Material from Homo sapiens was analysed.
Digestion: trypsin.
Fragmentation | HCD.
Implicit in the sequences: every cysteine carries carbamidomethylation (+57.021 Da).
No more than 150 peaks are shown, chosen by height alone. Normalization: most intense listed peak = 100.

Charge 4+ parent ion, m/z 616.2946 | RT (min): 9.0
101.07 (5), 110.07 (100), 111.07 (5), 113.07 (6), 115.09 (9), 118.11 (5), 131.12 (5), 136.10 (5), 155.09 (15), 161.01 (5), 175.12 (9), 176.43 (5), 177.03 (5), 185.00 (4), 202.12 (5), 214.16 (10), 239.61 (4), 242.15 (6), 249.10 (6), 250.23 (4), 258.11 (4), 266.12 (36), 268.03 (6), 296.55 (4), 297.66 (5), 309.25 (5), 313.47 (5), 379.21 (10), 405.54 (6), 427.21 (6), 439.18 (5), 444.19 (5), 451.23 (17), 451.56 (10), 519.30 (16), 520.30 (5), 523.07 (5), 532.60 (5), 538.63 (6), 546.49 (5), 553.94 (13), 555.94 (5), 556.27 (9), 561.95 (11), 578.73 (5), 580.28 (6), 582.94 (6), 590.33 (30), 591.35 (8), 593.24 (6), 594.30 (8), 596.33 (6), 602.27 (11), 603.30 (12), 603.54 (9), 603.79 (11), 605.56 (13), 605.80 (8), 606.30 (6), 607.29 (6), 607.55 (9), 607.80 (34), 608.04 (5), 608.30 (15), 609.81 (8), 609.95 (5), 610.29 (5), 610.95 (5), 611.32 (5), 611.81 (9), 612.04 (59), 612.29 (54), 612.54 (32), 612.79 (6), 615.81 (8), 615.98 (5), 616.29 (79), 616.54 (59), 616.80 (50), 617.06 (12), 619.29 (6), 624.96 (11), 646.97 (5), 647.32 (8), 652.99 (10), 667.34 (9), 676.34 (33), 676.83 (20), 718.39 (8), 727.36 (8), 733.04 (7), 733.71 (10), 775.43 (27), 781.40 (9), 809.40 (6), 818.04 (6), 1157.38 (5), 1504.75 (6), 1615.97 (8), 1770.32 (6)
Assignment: HQLQSADSSRHSGTGHGQASSAVR with an M+1 precursor
Match probability: 65%
Not ruled out: HQLQ[+0.9840]SADSSRHSGTGHGQASSAVR (prob. 20%)
Deamidation and a 13C precursor both add about 1 Da.
Taxon: Homo sapiens
Marked peaks for the leading candidate: imm H at 110.07 | b2 at 266.12 | y13++ at 607.80 | y14++ at 676.34 | y6 at 590.33 | y14+++ at 451.23 | y5 at 519.30 | b3 at 379.21 | y14+++ iso1 at 451.56 | y1 at 175.12 | precursor-NH3++++ at 611.81 | b5 at 594.30 | y7 at 718.39 | b6-H2O at 647.32 | b2-NH3 at 249.10 | y13+++ at 405.54 | imm Q at 101.07 | imm H iso1 at 111.07